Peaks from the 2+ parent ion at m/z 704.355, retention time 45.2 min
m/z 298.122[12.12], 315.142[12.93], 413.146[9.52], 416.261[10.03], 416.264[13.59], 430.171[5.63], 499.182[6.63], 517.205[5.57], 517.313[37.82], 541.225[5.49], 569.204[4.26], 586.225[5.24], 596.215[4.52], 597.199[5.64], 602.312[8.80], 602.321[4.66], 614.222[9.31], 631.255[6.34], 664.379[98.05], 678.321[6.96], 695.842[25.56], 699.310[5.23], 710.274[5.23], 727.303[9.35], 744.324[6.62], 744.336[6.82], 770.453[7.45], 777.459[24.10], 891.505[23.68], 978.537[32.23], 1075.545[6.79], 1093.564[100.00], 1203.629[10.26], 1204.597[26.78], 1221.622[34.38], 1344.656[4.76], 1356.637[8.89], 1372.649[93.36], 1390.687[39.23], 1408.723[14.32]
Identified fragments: b2-NH3 298.12 | b2 315.14 | b3-NH3 413.15 | y4 416.26 | b3 430.17 | b4 517.21 | y5 517.31 | y11-H2O^2 602.31 | b5-NH3 614.22 | b5 631.26 | y6 664.38 | prec-NH3^2 695.84 | b6-NH3 727.30 | b6 744.34 | y7 777.46 | y8 891.51 | y9 978.54 | y10-H2O 1075.55 | y10 1093.56 | y11-H2O 1203.63 | y11-NH3 1204.60 | y11 1221.62
Best hit: WQDSNIFTGLAR, probability 99%
Modifications: none
Theoretical neutral mass: 1406.6943 Da

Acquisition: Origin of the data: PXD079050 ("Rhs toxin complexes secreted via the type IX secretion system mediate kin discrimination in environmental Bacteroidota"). Taxonomy: Chryseobacterium nematophagum. Sample conditions: material: culture supernatant (secreted proteins); genotype: wild type; time: overnight culture; extract: TCA precipitation. Proteolysis: trypsin. The mass spectrometer used for acquisition was timsTOF HT.